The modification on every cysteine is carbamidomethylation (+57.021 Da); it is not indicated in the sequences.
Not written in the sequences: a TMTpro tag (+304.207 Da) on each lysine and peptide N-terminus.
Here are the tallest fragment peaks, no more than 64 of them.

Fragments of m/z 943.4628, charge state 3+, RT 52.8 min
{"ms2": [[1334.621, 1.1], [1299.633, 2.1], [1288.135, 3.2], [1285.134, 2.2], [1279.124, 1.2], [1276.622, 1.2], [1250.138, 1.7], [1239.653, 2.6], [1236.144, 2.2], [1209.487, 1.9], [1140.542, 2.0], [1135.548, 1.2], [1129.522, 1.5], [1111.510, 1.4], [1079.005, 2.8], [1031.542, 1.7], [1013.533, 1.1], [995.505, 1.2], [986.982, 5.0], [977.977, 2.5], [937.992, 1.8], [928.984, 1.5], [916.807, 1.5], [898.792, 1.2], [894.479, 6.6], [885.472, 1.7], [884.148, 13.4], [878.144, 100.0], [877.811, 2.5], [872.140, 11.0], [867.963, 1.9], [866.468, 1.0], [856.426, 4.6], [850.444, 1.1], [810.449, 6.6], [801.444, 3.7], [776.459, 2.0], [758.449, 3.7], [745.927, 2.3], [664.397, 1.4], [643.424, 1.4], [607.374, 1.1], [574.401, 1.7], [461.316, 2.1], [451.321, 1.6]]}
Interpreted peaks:
- 451.321: y1+
- 461.316: b1+
- 574.401: b2+
- 607.374: y5++
- 643.424: b3-H3PO4+
- 664.397: y6++
- 745.927: y7++
- 758.449: b4-H3PO4+
- 801.444: y8-H2O++
- 810.449: y8++
- 856.426: b4+
- 867.963: y9++
- 894.479: y10-H2O++
- 937.992: y11-H3PO4++
- 977.977: y11-H2O++
- 986.982: y11++
- 995.505: y12-H3PO4++
- 1079.005: y13-H3PO4++
- 1111.510: b7-H3PO4+
- 1135.548: y14-H3PO4++
- 1140.542: b14-H3PO4++
- 1209.487: b7+
Candidate peptides: {"RIS[+79.9663]DS[+79.9663]ADEYNNSEKK": "probable, 95%", "RIS[+79.9663]DSADEYNNS[+79.9663]EKK": "unlikely, 5%"}
The fragments leave the site open.
PTMs: phosphorylation on S3 and phosphorylation on S5
Precursor mass error: +1.9 ppm
Intensity explained: 27%
Backbone bonds with an ion: 9 of 14
Measured neutral mass: 2827.367 Da
Residues the ladder does not order: S3-D4, S5-A6, N11-K14

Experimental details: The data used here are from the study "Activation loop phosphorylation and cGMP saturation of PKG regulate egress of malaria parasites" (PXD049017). Material from Plasmodium falciparum 3D7 was analysed. For digestion, trypsin was used. Instrument used: Orbitrap Eclipse. Fragmentation used: CID.